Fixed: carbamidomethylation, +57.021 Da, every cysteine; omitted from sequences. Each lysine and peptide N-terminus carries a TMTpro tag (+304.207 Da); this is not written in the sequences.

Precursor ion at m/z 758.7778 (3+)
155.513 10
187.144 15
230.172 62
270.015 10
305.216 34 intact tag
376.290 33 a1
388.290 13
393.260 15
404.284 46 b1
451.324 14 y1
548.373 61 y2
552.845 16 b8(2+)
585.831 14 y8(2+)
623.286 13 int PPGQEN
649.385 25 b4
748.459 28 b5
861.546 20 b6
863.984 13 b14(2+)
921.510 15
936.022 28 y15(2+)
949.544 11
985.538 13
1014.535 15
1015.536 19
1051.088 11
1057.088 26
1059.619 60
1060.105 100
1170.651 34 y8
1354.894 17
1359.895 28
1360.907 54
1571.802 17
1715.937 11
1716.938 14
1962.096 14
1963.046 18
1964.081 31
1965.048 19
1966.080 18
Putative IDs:
* VSGTVISRPPGQENPK	probable
Elemental formula: C87[13C]14H170N24[15N]4O30 | Monoisotopic mass: 2273.2989 Da | Precursor error: +5.6 ppm | Explained intensity: 37% | Bond coverage: 7 of 15 | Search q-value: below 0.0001 | Protein: Aspartate--tRNA ligase, mitochondrial (Dars2, Q8BIP0) | Taxon: Mus musculus | Order not fixed by the main ion series: S2-T4, S7-R8, P9-N14

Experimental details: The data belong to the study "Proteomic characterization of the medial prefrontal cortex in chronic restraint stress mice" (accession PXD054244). The sample under study is from Mus musculus. Experimental condition: material: medial prefrontal cortex. Proteolysis was carried out with trypsin. The instrument used was Orbitrap Fusion Lumos.